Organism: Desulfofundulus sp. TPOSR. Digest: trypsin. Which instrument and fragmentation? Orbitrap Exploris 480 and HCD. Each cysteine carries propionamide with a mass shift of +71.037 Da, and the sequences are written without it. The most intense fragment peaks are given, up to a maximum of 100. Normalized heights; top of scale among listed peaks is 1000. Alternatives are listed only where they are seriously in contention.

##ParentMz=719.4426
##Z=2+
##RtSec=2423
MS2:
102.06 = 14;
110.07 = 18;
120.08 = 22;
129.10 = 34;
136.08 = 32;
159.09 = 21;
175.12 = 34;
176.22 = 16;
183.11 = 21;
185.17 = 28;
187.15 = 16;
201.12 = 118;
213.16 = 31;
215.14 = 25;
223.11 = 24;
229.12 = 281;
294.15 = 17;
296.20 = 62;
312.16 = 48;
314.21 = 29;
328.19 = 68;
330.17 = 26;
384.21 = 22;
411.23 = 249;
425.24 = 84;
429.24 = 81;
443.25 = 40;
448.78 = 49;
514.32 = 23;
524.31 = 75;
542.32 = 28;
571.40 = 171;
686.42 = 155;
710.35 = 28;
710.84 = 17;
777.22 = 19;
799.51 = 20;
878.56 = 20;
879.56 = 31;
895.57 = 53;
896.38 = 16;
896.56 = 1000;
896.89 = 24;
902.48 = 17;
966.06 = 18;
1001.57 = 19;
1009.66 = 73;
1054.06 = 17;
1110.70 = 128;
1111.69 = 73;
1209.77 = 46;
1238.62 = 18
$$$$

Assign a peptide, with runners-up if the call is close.
VEVTIPIN[+0.9840]GIILR 98%

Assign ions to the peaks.
ion	m/z
y8	896.56
b2	229.12
b4-H2O	411.23
y5	571.40
y6	686.42
y10	1110.70
a2	201.12
b4	429.24
b5-H2O	524.31
y9	1009.66
b3	328.19
internal-VTI-H2O	296.20
y8²⁺	448.78
internal-EVT-H2O	312.16
y11	1209.77
internal-EVTI	443.25
y1	175.12
internal-VTI	314.21
b5	542.32
internal-EVT	330.17
internal-TI	215.14
y7	799.51
internal-TI-CO	187.15
immonium E	102.06

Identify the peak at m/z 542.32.
That peak, m/z 542.32, is b5: the first 5 residues (VEVTI), charge 1+.

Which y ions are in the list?
y1, y5, y6, y7, y8, y9, y10 and y11.

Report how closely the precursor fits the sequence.
The theoretical value, m/z 719.4374, yields a relative error of +7.2 ppm.

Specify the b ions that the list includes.
b2, b3, b4 and b5.